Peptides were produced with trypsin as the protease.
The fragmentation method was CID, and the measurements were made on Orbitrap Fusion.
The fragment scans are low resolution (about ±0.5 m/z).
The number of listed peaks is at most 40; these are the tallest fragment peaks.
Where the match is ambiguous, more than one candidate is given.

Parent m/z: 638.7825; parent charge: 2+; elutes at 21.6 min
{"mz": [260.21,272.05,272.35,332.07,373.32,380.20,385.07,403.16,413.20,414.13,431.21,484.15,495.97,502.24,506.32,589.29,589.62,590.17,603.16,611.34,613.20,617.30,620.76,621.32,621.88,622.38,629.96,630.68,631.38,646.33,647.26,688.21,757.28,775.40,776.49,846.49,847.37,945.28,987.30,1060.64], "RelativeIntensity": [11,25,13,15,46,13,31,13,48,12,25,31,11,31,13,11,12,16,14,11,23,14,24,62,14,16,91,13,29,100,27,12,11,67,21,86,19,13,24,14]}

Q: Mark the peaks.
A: y2+ 272.05, b3+ 332.07, y3+ 373.32, a4+ 403.16, b4-H2O+ 413.20, b4-H2O+ isotope 414.13, b4+ 431.21, b5-H2O+ 484.15, y4+ or b5+ 502.24, y5+ 589.29, b6-H2O+ 613.20, precursor-H2O++ 629.96, b6+ 631.38, y6+ 646.33, y6+ isotope 647.26, b7+ 688.21, b8-H2O+ or y7-H2O+ 757.28, y7+ 775.40, y7+ isotope 776.49, y8+ 846.49, y8+ isotope 847.37, y9+ 945.28, b10-H2O+ 987.30, y10+ 1060.64

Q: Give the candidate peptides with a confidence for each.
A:
#1 ESDVAEGSETPR (prob. 99%)

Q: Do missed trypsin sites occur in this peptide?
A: It has none.